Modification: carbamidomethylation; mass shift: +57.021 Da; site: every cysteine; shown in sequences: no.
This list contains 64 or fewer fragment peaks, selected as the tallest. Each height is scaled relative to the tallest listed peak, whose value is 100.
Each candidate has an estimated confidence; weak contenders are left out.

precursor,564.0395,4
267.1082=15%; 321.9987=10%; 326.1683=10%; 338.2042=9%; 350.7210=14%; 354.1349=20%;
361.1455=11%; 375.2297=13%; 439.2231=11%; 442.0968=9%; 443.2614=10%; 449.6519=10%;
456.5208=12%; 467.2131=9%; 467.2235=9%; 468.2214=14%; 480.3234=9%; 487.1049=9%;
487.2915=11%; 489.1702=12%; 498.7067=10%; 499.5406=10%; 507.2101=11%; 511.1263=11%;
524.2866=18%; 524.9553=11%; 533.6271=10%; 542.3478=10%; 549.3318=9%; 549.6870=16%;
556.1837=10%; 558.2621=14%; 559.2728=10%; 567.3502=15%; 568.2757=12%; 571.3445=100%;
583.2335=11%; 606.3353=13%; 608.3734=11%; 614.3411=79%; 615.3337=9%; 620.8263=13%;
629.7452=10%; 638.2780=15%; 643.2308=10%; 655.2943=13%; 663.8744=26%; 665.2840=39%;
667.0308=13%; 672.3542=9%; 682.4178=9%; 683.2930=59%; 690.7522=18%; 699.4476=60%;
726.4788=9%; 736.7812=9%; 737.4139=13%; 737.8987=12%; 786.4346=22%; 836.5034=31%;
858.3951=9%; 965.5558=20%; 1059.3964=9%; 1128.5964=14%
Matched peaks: 354.1349 b3 | 375.2297 y3 | 439.2231 a4 | 443.2614 internal-PFVV | 467.2235 b4 | 524.2866 y13^3 | 558.2621 internal-YEHK | 571.3445 y5 | 614.3411 y10^2 | 663.8744 y11^2 | 665.2840 b6-H2O | 672.3542 y17^3 | 682.4178 y6-NH3 | 683.2930 b6 | 699.4476 y6 | 737.4139 y12^2 | 836.5034 y7 | 965.5558 y8 | 1128.5964 y9
Putative peptide: HTDLESPFVVYEHKPVSLR - confident
Mods: none; Formula: C103H157N27O30; Theoretical neutral mass: 2252.1590 Da; Precursor error: -13.3 ppm; Backbone bonds with an ion: 13 of 18; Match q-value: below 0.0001; Observed mass: 2252.129 Da; Residues whose order the peaks leave open: H1-T2, E5-S6, P15-V16, S17-R19

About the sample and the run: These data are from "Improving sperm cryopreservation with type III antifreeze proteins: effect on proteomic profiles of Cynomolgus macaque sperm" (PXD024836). Sample conditions: organism: Macaca fascicularis; material: sperm. Enzyme: trypsin. The spectra were recorded on timsTOF Pro.